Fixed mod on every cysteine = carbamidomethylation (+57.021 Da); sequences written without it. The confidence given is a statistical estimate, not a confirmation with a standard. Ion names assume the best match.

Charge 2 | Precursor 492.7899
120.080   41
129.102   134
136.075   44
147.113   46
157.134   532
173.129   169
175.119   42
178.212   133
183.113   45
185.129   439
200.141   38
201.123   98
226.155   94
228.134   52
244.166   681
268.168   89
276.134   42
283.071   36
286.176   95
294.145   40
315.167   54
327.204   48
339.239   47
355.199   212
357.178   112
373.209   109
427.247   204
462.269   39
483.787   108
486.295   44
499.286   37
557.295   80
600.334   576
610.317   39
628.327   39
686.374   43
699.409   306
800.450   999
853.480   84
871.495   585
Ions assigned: 147.113 -> y1, 244.166 -> y2, 373.209 -> y3, 486.295 -> y4, 600.334 -> y5, 699.409 -> y6, 800.450 -> y7, 871.495 -> y8, 185.129 -> b2, 286.176 -> b3, 499.286 -> b5, 129.102 -> y1-H2O, 226.155 -> y2-H2O, 355.199 -> y3-H2O, 853.480 -> y8-H2O, 427.247 -> y8-H2O 2+, 268.168 -> b3-H2O, 157.134 -> a2, 483.787 -> precursor-H2O 2+, 173.129 -> internal-TV-CO, 183.113 -> internal-TV-H2O, 200.141 -> internal-NI-CO, 201.123 -> internal-TV, 228.134 -> internal-NI, 315.167 -> internal-TVN, 327.204 -> internal-VNI, 357.178 -> internal-NIE
Best candidate: LATVNIEPK (prob. 99%)
Formula: C44H77N11O14 | Matched intensity: 90% | Bonds covered: 8 of 8 | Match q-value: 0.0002 | Protein: Protein lava lamp-like (LOC113508037, A0A7E5X0V2) | Location: 392-400 | Order not shown by the fragments: none

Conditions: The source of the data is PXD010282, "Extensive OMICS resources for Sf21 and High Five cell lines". Species listed for the study: Spodoptera frugiperda and Trichoplusia ni. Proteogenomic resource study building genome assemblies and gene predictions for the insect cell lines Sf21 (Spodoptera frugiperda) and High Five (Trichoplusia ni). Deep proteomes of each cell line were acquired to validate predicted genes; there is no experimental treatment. Recorded for this sample: strain: High Five; material: cells; extract: tryptic peptides, high pH reversed-phase prefractionated; method: MaxQuant Andromeda peak list, HCD FTMS. Enzyme: trypsin. Fragment peaks have been charge-reduced to 1+ wherever their charge could be determined.